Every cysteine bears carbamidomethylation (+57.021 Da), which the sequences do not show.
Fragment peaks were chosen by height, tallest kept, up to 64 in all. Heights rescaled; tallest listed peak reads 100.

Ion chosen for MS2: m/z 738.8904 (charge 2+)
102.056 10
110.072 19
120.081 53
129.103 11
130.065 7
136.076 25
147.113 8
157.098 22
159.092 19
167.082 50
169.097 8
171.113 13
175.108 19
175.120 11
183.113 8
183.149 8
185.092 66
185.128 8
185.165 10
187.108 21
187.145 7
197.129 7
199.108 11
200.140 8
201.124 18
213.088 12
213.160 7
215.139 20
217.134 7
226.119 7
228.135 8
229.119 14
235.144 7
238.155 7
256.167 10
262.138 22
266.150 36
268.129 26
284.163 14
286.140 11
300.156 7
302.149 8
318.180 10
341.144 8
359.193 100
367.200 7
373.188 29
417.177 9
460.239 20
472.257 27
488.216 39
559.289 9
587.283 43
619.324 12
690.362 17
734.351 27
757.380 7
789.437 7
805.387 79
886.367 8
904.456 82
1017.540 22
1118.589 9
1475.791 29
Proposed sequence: DPFGAVFAVITPSVG
Estimated confidence: confident
Not ruled out: n/a
PTMs: none | Elemental formula: C70H105N15O20 | Mass error: +0.1 ppm | Bonds covered: 11 of 14 | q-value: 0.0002 | Protein: 27 kDa antigen Cfp30B (SRIMR7_35400, A0ABY3ZBA5) | Position in protein: 250-264 | Measured neutral mass: 1475.766 Da | Residues the ladder does not order: D1-P2, F3-G4, V14-G15
Fragment annotation: 175.108 is y2 | 262.138 is y3 | 359.193 is y4 | 460.239 is y5 | 213.088 is b2 | 417.177 is b4 | 488.216 is b5 | 587.283 is b6 | 734.351 is b7 | 805.387 is b8 | 904.456 is b9 | 1017.540 is b10 | 1118.589 is b11 | 157.098 is y2-H2O | 185.092 is a2 | 559.289 is a6 | 169.097 is int(SV-H2O) | 171.113 is int(AV) | 185.165 is int(VI-CO) | 187.108 is int(SV) | 187.145 is int(IT-CO) | 197.129 is int(IT-H2O) | 199.108 is int(TP) | 213.160 is int(VI) | 215.139 is int(IT) | 228.135 is int(GAV) | 268.129 is int(TPS-H2O) | 286.140 is int(TPS) | 302.149 is int(PFG) | 318.180 is int(AVF) | 373.188 is int(PFGA) | 472.257 is int(PFGAV) | 619.324 is int(PFGAVF) | 120.081 is F immonium

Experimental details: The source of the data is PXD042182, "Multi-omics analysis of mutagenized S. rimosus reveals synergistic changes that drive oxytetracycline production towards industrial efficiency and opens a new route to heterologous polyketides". Species: Streptomyces rimosus subsp. rimosus. Conditions of this sample: material: cells. Proteolysis was carried out with trypsin. For these measurements the instrument was Q Exactive HF. Multiply charged fragments may be listed at their singly charged m/z, since the data were charge-deconvoluted.